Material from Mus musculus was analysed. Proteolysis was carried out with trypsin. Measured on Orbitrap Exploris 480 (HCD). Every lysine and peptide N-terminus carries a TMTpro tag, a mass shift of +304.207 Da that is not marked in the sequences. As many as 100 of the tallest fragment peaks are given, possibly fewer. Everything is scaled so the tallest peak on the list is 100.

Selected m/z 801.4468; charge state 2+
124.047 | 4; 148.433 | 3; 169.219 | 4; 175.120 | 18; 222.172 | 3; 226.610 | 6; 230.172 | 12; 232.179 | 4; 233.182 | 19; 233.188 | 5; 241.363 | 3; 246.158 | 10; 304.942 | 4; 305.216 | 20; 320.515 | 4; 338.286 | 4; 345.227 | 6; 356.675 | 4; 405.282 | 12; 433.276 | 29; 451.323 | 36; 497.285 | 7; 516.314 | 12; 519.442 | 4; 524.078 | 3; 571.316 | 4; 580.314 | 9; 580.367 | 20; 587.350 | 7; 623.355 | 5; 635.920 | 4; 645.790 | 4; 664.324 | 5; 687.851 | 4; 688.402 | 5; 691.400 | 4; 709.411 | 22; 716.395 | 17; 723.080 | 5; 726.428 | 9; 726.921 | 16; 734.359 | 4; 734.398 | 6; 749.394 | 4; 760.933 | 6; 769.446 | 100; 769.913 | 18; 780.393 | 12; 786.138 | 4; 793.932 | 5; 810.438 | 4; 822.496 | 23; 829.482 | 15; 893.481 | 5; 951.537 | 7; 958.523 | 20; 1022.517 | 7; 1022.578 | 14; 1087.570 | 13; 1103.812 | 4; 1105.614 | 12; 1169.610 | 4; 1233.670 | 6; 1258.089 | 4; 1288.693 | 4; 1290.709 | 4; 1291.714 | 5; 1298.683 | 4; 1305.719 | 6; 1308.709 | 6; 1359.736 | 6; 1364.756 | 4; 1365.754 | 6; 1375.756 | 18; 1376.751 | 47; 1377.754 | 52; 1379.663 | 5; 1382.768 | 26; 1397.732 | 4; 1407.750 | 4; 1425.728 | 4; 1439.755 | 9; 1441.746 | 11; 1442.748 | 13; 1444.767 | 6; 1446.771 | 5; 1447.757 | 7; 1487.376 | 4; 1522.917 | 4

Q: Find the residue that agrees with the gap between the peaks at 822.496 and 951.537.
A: A difference of 129.041 is observed; it matches glutamate (E), residue mass 129.043.

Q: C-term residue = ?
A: Lysine, written K.

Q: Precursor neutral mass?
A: By the relation M = (m/z − 1.00728) × 2, M is 1600.879 Da.

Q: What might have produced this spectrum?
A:
* QM[Oxidation]AELEEK: very strong

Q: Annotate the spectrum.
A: {"parent-CH4SO²⁺": 769.446, "y1": 451.323, "b1": 433.276, "y4": 822.496, "y3": 709.411, "intact tag": 305.216, "b6-CH4SO": 958.523, "y2": 580.367, "b4-CH4SO": 716.395, "b5-CH4SO": 829.482, "y6": 1022.578, "b7-CH4SO": 1087.570, "a1": 405.282, "y7-CH4SO": 1105.614, "b2-CH4SO": 516.314, "b4": 780.393, "b2": 580.314, "y5": 951.537, "b3-CH4SO": 587.350, "b6": 1022.517, "a3": 623.355, "b5": 893.481, "y3-H2O": 691.400, "y7": 1169.610}

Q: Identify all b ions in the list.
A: b1, b2, b4, b5 and b6.

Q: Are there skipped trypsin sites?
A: The peptide contains none.

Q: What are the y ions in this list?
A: y1, y2, y3, y4, y5, y6 and y7.